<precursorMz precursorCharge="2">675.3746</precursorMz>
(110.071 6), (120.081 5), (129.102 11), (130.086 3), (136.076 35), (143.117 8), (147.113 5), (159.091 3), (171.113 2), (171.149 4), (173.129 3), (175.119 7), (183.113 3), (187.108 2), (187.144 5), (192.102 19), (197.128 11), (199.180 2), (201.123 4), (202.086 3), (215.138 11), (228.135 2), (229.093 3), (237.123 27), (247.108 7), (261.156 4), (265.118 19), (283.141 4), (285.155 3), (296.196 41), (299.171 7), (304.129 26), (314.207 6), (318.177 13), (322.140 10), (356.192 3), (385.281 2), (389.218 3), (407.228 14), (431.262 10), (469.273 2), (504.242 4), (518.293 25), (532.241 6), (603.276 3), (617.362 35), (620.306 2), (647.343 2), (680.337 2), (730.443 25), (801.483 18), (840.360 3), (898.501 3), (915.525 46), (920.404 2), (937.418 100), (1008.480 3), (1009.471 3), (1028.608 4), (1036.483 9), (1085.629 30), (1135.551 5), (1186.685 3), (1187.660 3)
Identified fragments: y1-18 at 129.102 | y1-17 at 130.086 | immonium Y at 136.076 | int. GI-28 at 143.117 | y1 at 147.113 | int. GI at 171.113 | int. SI-28 at 173.129 | int. SI-18 at 183.113 | int. VS at 187.108 | int. SI at 201.123 | int. IN at 228.135 | a2 at 237.123 | b2-18 at 247.108 | y2 at 261.156 | b2 at 265.118 | int. GIN at 285.155 | int. INA at 299.171 | b3-18 at 304.129 | y3 at 318.177 | b3 at 322.140 | int. GINA at 356.192 | y4 at 431.262 | y5 at 518.293 | b5-17 at 532.241 | b6-17 at 603.276 | y6 at 617.362 | b6 at 620.306 | y7 at 730.443 | y8 at 801.483 | y9-17 at 898.501 | y9 at 915.525 | y10 at 1028.608 | y11 at 1085.629 | y12 at 1186.685
Candidate peptides:
* YTGINAIVSIGNK 0.99
Modified residues: none | Explained intensity: 59% | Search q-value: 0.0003 | Residues whose order the peaks leave open: none

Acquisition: Sample species: Flavobacterium johnsoniae. Digestion: trypsin. MS instrument: Q Exactive Plus. Where isotope peaks gave a fragment's charge, it was converted to its singly charged m/z.